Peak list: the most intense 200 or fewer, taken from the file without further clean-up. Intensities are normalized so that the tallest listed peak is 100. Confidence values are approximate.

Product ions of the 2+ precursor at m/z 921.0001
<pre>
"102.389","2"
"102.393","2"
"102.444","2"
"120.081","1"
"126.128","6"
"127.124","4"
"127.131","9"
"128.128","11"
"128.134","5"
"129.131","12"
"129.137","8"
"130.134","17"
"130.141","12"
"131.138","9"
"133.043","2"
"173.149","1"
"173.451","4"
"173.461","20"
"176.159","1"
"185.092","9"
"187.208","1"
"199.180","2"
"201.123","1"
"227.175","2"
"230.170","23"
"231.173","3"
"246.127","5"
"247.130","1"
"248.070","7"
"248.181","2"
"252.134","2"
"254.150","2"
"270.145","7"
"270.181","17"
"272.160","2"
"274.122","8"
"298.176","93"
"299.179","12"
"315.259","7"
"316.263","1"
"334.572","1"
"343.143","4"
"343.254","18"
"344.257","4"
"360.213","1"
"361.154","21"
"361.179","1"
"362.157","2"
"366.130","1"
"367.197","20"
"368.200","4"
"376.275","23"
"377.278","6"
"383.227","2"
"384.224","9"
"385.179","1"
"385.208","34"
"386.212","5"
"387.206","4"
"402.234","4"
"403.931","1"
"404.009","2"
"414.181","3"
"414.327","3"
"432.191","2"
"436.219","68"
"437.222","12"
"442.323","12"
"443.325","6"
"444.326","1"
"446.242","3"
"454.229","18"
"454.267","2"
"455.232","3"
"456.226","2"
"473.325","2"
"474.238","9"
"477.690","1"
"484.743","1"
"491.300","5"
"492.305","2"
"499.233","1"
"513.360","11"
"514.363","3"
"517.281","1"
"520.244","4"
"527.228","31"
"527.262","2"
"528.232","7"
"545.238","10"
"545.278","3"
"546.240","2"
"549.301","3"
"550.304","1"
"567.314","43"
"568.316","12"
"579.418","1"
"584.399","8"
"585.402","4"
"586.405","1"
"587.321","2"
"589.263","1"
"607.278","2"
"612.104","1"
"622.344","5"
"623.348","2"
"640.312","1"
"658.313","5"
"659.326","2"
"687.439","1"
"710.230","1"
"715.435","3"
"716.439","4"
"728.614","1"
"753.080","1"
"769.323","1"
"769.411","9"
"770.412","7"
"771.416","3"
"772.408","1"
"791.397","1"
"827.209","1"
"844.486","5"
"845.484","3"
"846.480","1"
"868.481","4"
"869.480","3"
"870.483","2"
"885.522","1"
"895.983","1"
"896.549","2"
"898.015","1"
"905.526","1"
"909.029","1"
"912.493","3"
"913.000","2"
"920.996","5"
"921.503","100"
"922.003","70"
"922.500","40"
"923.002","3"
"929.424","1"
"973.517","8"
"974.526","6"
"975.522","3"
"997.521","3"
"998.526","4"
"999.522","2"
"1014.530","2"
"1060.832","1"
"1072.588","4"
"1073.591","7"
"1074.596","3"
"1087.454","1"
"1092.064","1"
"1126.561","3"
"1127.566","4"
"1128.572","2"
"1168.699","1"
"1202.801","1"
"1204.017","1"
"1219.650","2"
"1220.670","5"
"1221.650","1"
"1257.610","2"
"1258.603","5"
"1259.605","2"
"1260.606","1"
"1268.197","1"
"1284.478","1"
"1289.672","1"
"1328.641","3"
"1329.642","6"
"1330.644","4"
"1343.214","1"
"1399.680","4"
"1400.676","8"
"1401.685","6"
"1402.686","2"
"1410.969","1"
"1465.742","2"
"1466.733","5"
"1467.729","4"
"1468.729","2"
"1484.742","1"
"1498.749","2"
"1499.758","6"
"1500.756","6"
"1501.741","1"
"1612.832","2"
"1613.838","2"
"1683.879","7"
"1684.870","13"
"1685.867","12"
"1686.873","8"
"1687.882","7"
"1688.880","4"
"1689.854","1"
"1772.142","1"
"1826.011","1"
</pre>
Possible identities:
#1 [TMT6plex]-LVAAMEEVFMDK[TMT6plex] (99%)
Mods: a TMT 6/10/11-plex tag on the N-terminus and a TMT 6/10/11-plex tag on K12
Precursor mass error: -1.3 ppm
Intensity explained: 27%
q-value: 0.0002
From protein: Deubiquitinating protein VCPIP1 (VCPIP1, Q96JH7)
Location: 413-424
Species: Homo sapiens
Precursor neutral mass: 1839.986 Da
Matched peaks:
376.275,y1
491.300,y2
622.344,y3
769.411,y4
868.481,y5
997.521,y6
1126.561,y7
1257.610,y8
1328.641,y9
1399.680,y10
1498.749,y11
343.254,b1
442.323,b2
513.360,b3
584.399,b4
715.435,b5
844.486,b6
973.517,b7
1072.588,b8
1219.650,b9
1465.742,b11
315.259,a1
414.327,a2
687.439,a5
912.493,p-NH3^2+
920.996,p^2+
120.081,imm F
230.170,tag ion
126.128,reporter ion
127.124,reporter ion
127.131,reporter ion
128.128,reporter ion
128.134,reporter ion
129.131,reporter ion
129.137,reporter ion
130.134,reporter ion
130.141,reporter ion
131.138,reporter ion
231.173,tag ion isotope
316.263,a1 isotope
344.257,b1 isotope
377.278,y1 isotope
443.325,b2 isotope
444.326,b2 2nd isotope
492.305,y2 isotope
514.363,b3 isotope
585.402,b4 isotope
586.405,b4 2nd isotope
623.348,y3 isotope
770.412,y4 isotope
771.416,y4 2nd isotope
845.484,b6 isotope
846.480,b6 2nd isotope
869.480,y5 isotope
870.483,y5 2nd isotope
913.000,p-NH3^2+ isotope
974.526,b7 isotope
975.522,b7 2nd isotope
998.526,y6 isotope
999.522,y6 2nd isotope
1127.566,y7 isotope
1128.572,y7 2nd isotope

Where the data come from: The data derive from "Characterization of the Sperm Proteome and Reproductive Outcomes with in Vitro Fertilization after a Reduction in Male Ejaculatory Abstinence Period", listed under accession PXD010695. Organism of origin: Homo sapiens. Sperm proteins digested with trypsin; label-free LC-MS/MS proteomics and analysis of lysine modifications (trimethyl, butyryl, propionyl, malonyl). Sample conditions: material: sperm from semen; clinical group: normal. Peptides were produced with trypsin as the protease. Fragment spectra were generated by HCD and measured on Orbitrap Fusion.